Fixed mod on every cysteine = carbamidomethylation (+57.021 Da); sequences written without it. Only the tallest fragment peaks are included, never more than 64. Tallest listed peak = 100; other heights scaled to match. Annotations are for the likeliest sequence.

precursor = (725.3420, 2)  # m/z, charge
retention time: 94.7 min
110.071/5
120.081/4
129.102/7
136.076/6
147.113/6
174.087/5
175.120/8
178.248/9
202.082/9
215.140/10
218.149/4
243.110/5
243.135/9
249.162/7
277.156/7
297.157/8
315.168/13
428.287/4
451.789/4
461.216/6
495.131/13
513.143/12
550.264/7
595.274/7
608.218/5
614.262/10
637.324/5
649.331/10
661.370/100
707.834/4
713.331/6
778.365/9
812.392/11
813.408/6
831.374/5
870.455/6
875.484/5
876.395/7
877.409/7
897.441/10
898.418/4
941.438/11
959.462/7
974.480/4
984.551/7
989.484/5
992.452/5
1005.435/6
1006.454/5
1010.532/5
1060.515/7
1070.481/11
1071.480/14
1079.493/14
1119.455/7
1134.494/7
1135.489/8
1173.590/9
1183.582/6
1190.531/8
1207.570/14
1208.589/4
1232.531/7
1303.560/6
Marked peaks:
1207.570	y10
1079.493	y9
215.140	a2
649.331	y5
243.135	b2
778.365	y6
1190.531	y10-NH3
595.274	y10-H2O++
129.102	y1-H2O
1303.560	b11
147.113	y1
992.452	y8
Interpretation: IEQSDVEEELMK
P(correct): 0.99
Elemental formula: C60H100N14O25S; Calculated monoisotopic mass: 1448.6705 Da; Matched intensity: 19%; Cleavages seen: 6 of 11; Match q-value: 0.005; Species: Caenorhabditis elegans; Observed mass: 1448.669 Da; Stretches of unproven order: I1-E2, D5-V6, E8-M11

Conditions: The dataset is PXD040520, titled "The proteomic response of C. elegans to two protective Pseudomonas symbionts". The sample analysed here came from Caenorhabditis elegans. Sample conditions: material: whole body; genotype: wild type; treatment: Escherichia coli OP50 (control); time: 12 h post L4 (young adult); medium: peptone-free medium plates. The peptides come from proteins digested with trypsin. Instrument: Orbitrap Fusion Lumos (fragmentation by HCD).